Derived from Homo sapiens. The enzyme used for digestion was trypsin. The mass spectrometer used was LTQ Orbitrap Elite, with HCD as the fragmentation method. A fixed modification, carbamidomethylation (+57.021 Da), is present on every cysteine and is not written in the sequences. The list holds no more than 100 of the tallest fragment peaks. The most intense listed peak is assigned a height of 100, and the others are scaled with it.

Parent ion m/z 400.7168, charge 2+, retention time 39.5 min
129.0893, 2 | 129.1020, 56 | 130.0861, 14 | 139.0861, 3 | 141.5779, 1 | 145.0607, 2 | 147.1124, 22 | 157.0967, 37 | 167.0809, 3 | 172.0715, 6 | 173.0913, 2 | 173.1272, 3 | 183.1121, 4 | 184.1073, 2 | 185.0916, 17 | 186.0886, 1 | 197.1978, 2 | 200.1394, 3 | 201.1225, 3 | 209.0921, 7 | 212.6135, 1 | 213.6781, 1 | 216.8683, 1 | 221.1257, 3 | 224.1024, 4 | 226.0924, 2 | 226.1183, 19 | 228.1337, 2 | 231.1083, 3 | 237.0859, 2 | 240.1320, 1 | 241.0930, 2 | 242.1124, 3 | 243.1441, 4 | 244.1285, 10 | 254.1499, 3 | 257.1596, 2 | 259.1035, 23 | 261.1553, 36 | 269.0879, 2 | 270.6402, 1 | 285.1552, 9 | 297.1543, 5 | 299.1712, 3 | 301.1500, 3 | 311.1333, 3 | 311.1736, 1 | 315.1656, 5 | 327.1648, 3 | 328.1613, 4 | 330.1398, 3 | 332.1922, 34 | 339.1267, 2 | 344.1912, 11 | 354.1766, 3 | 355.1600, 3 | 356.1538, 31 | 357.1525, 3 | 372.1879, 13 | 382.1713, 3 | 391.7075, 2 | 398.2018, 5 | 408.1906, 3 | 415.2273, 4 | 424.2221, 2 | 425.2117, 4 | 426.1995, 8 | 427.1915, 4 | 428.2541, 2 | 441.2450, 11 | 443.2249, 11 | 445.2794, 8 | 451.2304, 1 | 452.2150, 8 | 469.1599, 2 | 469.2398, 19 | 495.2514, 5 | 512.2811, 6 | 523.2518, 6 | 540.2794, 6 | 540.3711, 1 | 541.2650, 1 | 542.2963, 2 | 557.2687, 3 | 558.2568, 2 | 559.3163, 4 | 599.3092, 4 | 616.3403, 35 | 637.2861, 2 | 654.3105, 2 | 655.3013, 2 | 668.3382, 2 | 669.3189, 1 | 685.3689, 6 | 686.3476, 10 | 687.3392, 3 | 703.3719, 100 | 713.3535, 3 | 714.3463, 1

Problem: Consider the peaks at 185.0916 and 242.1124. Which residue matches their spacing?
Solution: A gap of 57.0208 fits glycine (G), residue mass 57.0215.

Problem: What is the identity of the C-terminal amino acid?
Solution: Lysine, symbol K.

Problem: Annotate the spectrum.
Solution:
y1-H2O: 129.1020
y1-NH3: 130.0861
internal SG: 145.0607
y1: 147.1124
a2: 157.0967
b2-H2O: 167.0809
internal GN: 172.0715
b2: 185.0916
internal AN: 186.0886
internal NI-CO: 200.1394
b3-H2O: 224.1024
internal NI: 228.1337
internal SGN-H2O: 241.0930
b3: 242.1124
y2-H2O: 243.1441
y2-NH3: 244.1285
internal SGN: 259.1035
y2: 261.1553
internal GNI: 285.1552
internal NIA: 299.1712
y3-NH3: 315.1656
a4: 328.1613
y3: 332.1922
b4-NH3: 339.1267
b4: 356.1538
internal SGNI: 372.1879
precursor-H2O 2+: 391.7075
y4-NH3: 428.2541
a5: 441.2450
y4: 445.2794
b5-H2O: 451.2304
b5-NH3: 452.2150
b5: 469.2398
a6: 512.2811
b6-NH3: 523.2518
b6: 540.2794
y5-NH3: 542.2963
y5: 559.3163
y6-NH3: 599.3092
y6: 616.3403
y7-NH3: 686.3476
y7: 703.3719

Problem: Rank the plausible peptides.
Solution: PSGNIANK
Estimated confidence: very high, 99%

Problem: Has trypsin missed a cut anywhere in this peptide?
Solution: No missed cleavages.